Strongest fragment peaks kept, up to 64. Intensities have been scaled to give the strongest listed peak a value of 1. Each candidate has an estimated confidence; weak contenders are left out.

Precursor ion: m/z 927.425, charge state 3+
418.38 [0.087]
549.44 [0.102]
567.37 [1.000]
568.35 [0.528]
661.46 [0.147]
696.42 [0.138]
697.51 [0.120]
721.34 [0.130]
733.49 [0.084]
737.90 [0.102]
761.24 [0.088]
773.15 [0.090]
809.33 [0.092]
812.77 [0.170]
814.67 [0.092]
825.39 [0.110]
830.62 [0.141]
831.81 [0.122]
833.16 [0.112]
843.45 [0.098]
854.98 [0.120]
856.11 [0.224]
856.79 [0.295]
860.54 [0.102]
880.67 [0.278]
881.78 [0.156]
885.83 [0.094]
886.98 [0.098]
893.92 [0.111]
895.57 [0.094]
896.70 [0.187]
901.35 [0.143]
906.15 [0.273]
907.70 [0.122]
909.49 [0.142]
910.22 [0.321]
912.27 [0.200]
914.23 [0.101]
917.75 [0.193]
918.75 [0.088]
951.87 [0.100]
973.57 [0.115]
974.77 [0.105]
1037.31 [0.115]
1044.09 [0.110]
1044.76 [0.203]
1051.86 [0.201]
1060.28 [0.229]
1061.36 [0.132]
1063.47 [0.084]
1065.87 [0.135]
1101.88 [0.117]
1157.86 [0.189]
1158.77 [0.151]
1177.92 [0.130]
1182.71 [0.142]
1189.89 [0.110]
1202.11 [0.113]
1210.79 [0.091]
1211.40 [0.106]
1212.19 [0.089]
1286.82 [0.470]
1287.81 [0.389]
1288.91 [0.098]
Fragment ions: none
Top hit: unassigned

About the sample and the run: The sample material stems from Mus musculus. The protease here was trypsin. Instrument = LTQ Orbitrap Elite; fragmentation = CID. Fragments were measured at unit resolution, so match them within 0.5 m/z.